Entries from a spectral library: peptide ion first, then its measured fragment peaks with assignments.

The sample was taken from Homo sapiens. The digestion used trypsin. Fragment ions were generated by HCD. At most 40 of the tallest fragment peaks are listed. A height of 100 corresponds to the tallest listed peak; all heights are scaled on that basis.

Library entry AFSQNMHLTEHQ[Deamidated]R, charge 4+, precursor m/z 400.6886
110.072;23%(immonium H) 120.081;100%(immonium F)
129.103;4% 175.119;20%(y1)
181.061;8% 191.118;36%(a2)
199.072;3% 207.113;4%
216.098;9%(internal SQ) 219.113;4%(b2)
223.156;5%(internal HL-28) 232.141;7%
249.099;3% 251.150;8%(internal HL)
269.105;5%(internal MH) 286.153;4%(y2-18)
303.178;3% 304.161;6%(y2)
345.225;7% 365.139;6%
383.150;4%(internal NMH) 440.240;6%
441.221;14%(y3) 458.308;4%
460.740;4% 461.233;10%(y7^2+)
466.185;3% 494.183;5%
570.263;8%(y4) 572.362;4%
583.777;5%(y9^2+) 639.294;6%(y10-17^2+)
653.300;4%(y5-18) 670.328;10%
671.314;30%(y5) 691.319;4%(y11^2+)
766.385;4%(y6-18) 783.413;7%
784.398;23%(y6) 921.456;9%(y7)
Posterior probability: 0.99

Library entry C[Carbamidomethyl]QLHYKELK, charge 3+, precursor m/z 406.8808
102.001;5% 102.055;9%(immonium E)
110.071;54%(immonium H) 116.016;11%
120.081;23% 127.072;5%
129.102;100%(y1-18) 130.086;45%(y1-17)
133.043;15%(a1) 136.075;21%(immonium Y)
147.112;88%(y1) 166.061;4%
166.086;5% 175.118;9%
178.064;10% 197.128;4%
201.123;4% 209.103;7%
217.118;4% 223.155;7%(internal LH-28)
233.164;25% 240.134;5%(internal KE-18)
242.185;6%(y2-18) 251.149;11%(internal LH)
258.144;5%(internal KE) 260.196;27%(y2)
261.159;8% 272.069;4%(b2-17)
275.124;6% 289.095;5%(b2)
362.180;4% 371.228;6%(y3-18)
389.238;5%(y3) 409.230;4%(y6^2+)
409.733;5% 465.773;5%(y7^2+)
517.332;6%(y4) 521.290;5%(y8-17^2+)
555.255;4% 680.396;7%(y5)
Posterior probability: 0.99

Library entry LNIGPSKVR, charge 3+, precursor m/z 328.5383
104.053;6% 110.072;9%
120.081;30% 127.087;8%
129.102;23% 137.117;11%
141.102;12% 143.118;7%
155.117;12% 157.134;8%
175.119;36%(y1) 183.113;31%
185.128;18% 197.129;12%
199.181;6% 200.139;59%(a2)
203.121;9% 211.108;15%(b2-17)
228.134;21%(b2) 239.150;8%
274.187;14%(y2) 282.180;6%
288.203;18% 293.687;32%(y5^2+)
313.190;6%(y6-18^2+) 322.198;45%(y6^2+)
357.213;6% 378.740;10%(y7^2+)
383.732;11% 389.252;6%
402.283;10%(y3) 426.271;14%
427.248;20%(y8-17^2+) 435.764;6%(y8^2+)
474.267;6% 489.315;31%(y4)
490.312;9% 586.368;37%(y5)
626.365;7%(y6-17) 643.389;100%(y6)
Posterior probability: 0.99